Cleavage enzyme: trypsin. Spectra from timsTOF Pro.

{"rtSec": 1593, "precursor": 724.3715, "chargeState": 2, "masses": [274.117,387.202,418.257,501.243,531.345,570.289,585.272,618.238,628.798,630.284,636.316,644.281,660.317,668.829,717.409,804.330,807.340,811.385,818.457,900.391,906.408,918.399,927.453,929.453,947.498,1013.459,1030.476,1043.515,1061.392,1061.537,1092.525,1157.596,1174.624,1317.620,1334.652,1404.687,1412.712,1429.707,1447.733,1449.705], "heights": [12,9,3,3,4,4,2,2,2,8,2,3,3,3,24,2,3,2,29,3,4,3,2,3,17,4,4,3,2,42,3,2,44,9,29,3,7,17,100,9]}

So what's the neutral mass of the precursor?
Computed: 1446.728 Da. Method: (m/z − 1.00728) × 2.

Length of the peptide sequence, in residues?
13 amino acid residues.

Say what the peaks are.
418.26 y4; 531.35 y5 +L; 717.41 y7 +GE; 818.46 y8 +T; 947.50 y9 +E; 1061.54 y10 +N; 1174.62 y11 +L; 1334.65 y12 +C(cam); 274.12 b2 +IC(cam); 387.20 b3 +L; 501.24 b4 +N; 630.28 b5 +E; 1030.48 b9; 1043.52 y10-H2O; 1157.60 y11-NH3; 1317.62 y12-NH3; 1013.46 b9-NH3; 1447.73 precursor

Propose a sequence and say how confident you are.
IC(cam)LNETGELAVTK - confident

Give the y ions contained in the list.
y4, y5, y7, y8, y9, y10, y11 and y12.